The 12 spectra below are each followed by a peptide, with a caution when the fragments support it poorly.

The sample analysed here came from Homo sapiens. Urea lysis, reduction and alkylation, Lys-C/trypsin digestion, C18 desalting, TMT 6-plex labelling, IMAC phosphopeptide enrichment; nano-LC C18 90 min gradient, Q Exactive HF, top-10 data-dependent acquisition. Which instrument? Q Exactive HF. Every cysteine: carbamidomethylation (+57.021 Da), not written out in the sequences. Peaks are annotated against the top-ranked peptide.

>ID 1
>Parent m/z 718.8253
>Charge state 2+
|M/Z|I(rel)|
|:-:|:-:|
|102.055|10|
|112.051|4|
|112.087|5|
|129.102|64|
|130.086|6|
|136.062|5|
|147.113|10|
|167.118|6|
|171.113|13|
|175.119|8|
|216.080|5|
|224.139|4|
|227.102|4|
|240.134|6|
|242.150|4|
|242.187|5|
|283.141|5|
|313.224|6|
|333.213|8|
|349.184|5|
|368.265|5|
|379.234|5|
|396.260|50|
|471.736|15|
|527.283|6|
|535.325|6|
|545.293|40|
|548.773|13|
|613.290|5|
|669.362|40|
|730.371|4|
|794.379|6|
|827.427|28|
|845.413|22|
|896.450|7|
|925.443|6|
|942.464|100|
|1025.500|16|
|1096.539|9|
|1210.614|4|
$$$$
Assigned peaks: none made
Assignment: no reliable match

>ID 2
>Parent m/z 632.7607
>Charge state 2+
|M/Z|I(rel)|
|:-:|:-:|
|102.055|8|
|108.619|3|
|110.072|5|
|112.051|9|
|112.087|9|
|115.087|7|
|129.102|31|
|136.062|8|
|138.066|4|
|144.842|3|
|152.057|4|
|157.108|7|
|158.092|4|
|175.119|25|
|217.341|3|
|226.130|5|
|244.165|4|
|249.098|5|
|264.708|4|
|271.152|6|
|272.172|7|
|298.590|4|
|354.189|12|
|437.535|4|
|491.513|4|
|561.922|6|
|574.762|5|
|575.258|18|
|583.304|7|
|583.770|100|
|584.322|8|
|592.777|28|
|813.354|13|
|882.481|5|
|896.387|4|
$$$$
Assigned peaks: none made
Assignment: no peptide assigned

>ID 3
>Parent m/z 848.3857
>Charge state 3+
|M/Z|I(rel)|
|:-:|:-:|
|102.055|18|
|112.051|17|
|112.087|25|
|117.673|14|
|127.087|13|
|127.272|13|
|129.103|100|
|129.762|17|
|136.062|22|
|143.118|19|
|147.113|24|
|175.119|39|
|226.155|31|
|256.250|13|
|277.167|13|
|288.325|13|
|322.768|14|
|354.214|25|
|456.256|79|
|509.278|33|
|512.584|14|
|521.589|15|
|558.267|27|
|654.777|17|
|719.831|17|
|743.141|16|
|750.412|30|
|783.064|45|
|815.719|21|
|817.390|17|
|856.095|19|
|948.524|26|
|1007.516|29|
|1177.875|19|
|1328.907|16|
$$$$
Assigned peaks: none made
Assignment: unidentified

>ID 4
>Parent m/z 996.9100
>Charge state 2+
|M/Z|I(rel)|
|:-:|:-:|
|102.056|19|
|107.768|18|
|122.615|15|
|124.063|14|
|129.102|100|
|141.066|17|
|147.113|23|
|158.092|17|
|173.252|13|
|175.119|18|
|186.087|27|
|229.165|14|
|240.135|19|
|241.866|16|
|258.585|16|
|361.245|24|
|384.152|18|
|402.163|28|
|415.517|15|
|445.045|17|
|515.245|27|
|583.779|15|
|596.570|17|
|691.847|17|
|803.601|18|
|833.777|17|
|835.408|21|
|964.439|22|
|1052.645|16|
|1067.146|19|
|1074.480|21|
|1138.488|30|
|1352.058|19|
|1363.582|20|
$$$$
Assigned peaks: none made
Assignment: not identified

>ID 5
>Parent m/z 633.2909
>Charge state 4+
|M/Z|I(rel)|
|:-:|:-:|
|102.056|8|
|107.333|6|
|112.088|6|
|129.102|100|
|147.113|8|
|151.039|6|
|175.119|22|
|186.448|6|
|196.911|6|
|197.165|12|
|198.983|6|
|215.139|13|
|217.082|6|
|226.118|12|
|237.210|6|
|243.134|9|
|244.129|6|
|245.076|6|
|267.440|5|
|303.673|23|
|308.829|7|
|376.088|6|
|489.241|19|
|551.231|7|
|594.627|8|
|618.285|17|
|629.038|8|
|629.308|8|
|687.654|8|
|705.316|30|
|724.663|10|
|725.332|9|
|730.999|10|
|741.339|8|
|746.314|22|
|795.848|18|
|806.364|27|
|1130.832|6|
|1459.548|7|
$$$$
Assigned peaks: none made
Assignment: no peptide assigned

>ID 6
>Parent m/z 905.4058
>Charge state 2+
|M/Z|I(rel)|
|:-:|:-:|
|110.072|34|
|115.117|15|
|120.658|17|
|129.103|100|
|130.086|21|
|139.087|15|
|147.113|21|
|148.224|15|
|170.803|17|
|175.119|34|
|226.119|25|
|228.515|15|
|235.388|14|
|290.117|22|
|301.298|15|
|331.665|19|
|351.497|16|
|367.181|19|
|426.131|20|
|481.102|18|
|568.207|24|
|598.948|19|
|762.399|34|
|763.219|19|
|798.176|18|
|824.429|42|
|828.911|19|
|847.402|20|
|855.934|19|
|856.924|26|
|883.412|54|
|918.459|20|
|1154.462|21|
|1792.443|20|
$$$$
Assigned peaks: none made
Assignment: none found

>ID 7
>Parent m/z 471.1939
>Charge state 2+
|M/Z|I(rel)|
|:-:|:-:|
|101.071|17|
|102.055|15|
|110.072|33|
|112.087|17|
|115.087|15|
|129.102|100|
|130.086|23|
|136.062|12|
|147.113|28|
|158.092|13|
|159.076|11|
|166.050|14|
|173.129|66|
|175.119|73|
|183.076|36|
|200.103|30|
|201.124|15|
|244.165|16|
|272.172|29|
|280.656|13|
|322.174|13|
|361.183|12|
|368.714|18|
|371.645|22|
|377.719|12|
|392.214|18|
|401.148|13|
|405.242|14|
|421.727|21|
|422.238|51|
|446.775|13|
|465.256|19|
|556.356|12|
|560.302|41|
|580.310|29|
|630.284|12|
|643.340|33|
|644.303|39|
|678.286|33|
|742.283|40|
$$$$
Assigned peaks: none made
Assignment: none found

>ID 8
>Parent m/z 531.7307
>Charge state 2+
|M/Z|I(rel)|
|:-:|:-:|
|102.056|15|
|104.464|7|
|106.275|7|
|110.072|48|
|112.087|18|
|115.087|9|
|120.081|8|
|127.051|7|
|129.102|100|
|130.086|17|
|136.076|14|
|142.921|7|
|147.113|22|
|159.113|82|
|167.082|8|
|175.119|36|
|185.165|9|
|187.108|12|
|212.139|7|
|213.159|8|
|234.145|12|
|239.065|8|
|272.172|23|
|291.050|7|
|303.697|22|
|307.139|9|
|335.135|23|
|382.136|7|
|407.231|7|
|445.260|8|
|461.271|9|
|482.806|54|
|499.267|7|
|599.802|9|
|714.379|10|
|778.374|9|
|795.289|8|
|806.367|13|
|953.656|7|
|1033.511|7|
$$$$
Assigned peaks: y1 +K (147.113), y2 +S (234.145), y4 +NL (461.271), b2 +SV (187.108), y1-H2O (129.102), y1-NH3 (130.086), y7-H3PO4 (778.374), a2 (159.113)
Assignment: SVS[Phospho]TM[Oxidation]NLSK
Estimated confidence: 75%
Also possible: SVST[Phospho]M[Oxidation]NLSK (confidence 15%); S[Phospho]VSTM[Oxidation]NLSK (confidence 5%)

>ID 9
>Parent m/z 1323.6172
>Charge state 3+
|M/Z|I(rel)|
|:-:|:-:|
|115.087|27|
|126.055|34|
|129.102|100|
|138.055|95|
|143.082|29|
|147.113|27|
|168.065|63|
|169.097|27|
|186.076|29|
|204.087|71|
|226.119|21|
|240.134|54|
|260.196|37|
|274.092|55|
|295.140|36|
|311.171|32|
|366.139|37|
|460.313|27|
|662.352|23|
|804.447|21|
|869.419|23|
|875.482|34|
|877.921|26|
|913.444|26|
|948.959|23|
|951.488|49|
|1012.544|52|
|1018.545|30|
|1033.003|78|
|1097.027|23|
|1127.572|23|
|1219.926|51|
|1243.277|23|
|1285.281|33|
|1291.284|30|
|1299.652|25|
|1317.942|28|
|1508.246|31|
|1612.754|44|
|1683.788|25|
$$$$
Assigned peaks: none made
Assignment: no peptide assigned

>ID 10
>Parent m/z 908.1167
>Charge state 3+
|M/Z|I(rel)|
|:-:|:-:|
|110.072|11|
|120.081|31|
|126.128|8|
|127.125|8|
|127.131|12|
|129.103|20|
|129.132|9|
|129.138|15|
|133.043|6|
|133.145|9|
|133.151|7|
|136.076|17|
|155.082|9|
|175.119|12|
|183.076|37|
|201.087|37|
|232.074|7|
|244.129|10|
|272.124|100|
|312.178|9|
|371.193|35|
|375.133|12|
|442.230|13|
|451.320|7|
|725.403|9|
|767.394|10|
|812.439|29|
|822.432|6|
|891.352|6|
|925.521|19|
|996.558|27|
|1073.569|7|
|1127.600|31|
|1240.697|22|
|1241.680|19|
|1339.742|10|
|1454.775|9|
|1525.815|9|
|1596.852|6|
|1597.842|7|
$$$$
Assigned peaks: y1 +R (175.119), y2 +H (312.178), y7 (725.403), y8 +S (812.439), y9 +I (925.521), y10 +A (996.558), y11 +M (1127.600), y13 +VL (1339.742), y14 +D (1454.775), y15 +A (1525.815), y16 +A (1596.852), b2 +[Acetyl]-SA (201.087), b3 +A (272.124), b4 +V (371.193), b5 +A (442.230), b2-H2O (183.076), a3 (244.129), int. AC (232.074), int. CVD (375.133), H immonium (110.072), F immonium (120.081), C(cam) immonium (133.043), Y immonium (136.076), y16 iso1 (1597.842)
Assignment: [Acetyl]-SAAVACVDYFAADVLMAISSGAVVHR
Estimated confidence: 99%
Monoisotopic mass: 2721.3255 Da

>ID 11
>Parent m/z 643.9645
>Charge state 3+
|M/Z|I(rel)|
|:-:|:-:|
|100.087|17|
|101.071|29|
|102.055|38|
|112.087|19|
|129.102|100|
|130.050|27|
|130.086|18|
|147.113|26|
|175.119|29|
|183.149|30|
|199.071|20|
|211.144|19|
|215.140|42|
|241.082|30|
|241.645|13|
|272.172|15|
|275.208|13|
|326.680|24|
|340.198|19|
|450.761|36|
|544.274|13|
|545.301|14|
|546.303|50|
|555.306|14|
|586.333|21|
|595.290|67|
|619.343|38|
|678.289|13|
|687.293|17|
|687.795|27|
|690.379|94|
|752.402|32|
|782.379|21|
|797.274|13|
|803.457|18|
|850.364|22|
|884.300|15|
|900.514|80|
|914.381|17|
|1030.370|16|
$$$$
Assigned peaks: none made
Assignment: none found

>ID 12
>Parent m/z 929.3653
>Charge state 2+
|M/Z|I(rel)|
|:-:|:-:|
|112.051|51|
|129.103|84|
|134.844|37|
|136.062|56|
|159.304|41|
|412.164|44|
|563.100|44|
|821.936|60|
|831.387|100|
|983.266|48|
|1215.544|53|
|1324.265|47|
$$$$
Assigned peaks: none made
Assignment: unidentified